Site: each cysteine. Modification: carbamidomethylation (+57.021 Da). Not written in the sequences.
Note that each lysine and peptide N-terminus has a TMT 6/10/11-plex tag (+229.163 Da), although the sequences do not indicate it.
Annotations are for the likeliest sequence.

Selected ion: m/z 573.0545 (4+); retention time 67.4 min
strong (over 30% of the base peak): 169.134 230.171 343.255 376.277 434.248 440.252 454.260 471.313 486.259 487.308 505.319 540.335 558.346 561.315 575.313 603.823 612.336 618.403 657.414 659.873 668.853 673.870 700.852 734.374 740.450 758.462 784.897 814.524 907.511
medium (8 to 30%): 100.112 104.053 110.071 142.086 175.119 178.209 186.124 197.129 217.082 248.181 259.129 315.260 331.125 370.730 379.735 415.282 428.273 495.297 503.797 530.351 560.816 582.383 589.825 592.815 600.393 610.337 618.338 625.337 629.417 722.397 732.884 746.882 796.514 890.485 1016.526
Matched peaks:
mz,ion
175.119,y1
428.273,y3
486.259,y8++
592.815,y10++
700.852,y12++
343.255,b1
471.313,b2
558.346,b3
657.414,b4
758.462,b5
907.511,y8-CH4SO
454.260,y8-CH4SO++
560.816,y10-CH4SO++
668.853,y12-CH4SO++
540.335,b3-H2O
740.450,b5-H2O
315.260,a1
530.351,a3
629.417,a4
331.125,int SEN
104.053,M immonium
230.171,tag ion
Interpretation: IQSVTMSENVPAM[Oxidation]VERPR [99%]
Elemental formula: C93[13C]4H166N27[15N]O31S2; Error: +3.0 ppm; Matched intensity: 41%; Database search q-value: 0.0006; Protein match: Pregnancy zone protein-like (PZP, A0ABI7YCX2); Protein positions: 717-734; Taxon: Felis catus; Precursor neutral mass: 2288.189 Da

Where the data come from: Species sampled: Felis catus. Proteolytic enzyme: trypsin. Measurements were performed with Orbitrap Fusion Lumos as the instrument.